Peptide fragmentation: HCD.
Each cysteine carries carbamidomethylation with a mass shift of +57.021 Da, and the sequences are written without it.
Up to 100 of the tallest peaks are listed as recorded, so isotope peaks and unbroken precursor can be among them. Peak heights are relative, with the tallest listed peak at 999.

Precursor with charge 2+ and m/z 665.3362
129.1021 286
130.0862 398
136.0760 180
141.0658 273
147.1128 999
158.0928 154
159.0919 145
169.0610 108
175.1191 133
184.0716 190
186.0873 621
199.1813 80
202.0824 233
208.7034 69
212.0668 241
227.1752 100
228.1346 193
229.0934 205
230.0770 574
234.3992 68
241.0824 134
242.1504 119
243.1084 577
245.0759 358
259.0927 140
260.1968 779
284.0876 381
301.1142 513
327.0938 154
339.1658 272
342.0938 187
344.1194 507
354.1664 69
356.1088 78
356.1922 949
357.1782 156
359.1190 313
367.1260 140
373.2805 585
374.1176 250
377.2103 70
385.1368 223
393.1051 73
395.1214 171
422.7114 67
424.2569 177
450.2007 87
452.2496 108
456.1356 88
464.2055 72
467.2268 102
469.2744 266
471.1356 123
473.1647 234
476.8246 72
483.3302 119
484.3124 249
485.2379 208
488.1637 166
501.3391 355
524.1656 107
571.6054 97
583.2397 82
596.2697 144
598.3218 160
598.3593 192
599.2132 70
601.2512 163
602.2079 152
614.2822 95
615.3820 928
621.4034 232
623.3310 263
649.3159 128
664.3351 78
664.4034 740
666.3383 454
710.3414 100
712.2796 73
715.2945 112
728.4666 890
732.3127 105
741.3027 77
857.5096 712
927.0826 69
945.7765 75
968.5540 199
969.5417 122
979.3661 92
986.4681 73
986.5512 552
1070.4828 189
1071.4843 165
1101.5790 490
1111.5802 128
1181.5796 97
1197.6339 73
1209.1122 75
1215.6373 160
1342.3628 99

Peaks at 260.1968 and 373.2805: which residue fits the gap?
The separation is 113.0837, consistent with leucine or isoleucine (L/I) at residue mass 113.0841.

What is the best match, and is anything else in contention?
(carb)-ANDEELNQLLK
Certainty: very strong, 99%

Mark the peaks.
m/z 129.10: y1-H2O
m/z 130.09: y1-NH3
m/z 147.11: y1
m/z 199.18: internal-LL-CO
m/z 202.08: internal-ND-CO
m/z 212.07: b2-NH3
m/z 227.18: internal-LL
m/z 228.13: internal-LN
m/z 229.09: b2
m/z 230.08: internal-ND
m/z 241.08: internal-EE-H2O
m/z 242.15: internal-QL
m/z 243.11: internal-NQ
m/z 245.08: internal-DE
m/z 259.09: internal-EE
m/z 260.20: y2
m/z 327.09: b3-NH3
m/z 339.17: internal-ELN-H2O
m/z 344.12: b3
m/z 356.11: internal-DEE-H2O
m/z 356.19: internal-LNQ
m/z 357.18: internal-ELN
m/z 359.12: internal-NDE
m/z 373.28: y3
m/z 374.12: internal-DEE
m/z 456.14: b4-NH3
m/z 469.27: internal-LNQL
m/z 473.16: b4
m/z 483.33: y4-H2O
m/z 484.31: y4-NH3
m/z 485.24: internal-ELNQ
m/z 488.16: internal-NDEE
m/z 501.34: y4
m/z 598.36: y5-NH3
m/z 602.21: b5
m/z 615.38: y5
m/z 715.29: b6
m/z 728.47: y6
m/z 857.51: y7
m/z 986.55: y8
m/z 1070.48: b9
m/z 1071.48: b9 13C
m/z 1101.58: y9